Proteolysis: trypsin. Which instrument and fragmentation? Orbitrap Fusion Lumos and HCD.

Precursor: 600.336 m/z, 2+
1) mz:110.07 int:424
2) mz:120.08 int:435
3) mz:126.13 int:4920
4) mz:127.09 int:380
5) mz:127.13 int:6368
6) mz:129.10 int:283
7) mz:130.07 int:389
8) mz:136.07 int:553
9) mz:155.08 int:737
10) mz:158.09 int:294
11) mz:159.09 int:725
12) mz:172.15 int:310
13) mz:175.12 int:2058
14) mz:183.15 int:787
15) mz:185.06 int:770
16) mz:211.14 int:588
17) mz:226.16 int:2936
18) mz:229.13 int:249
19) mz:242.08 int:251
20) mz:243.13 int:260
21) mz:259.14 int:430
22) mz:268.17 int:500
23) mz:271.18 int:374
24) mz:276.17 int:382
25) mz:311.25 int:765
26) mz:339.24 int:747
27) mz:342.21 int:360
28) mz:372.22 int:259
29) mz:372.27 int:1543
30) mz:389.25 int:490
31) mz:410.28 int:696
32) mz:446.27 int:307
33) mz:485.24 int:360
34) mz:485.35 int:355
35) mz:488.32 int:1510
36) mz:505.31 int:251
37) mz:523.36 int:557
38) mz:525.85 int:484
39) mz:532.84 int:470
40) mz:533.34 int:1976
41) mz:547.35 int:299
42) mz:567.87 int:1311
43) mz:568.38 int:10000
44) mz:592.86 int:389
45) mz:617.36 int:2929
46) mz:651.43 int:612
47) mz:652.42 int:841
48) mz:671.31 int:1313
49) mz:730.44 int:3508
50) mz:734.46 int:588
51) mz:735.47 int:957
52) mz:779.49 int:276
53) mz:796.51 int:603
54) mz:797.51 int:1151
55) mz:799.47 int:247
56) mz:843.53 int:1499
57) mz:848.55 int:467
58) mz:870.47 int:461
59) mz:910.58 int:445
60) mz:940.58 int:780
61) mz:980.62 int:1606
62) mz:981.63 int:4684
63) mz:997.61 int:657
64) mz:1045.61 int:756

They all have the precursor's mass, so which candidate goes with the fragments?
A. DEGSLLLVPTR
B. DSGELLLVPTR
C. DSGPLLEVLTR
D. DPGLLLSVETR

C
A count of matched b and y ions gives 2 for A, 4 for B, 9 for C and 2 for D.

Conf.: 0.99
Fragment annotation: 730.44 y6, 617.36 y5, 175.12 y1, 488.32 y4, 843.53 y7, 940.58 y8, 185.06 b2-H2O, 997.61 y9, 268.17 int GPL, 389.25 y3, 259.14 y2-NH3, 276.17 y2, 158.09 y1-NH3, 372.22 y3-NH3, 242.08 b3-H2O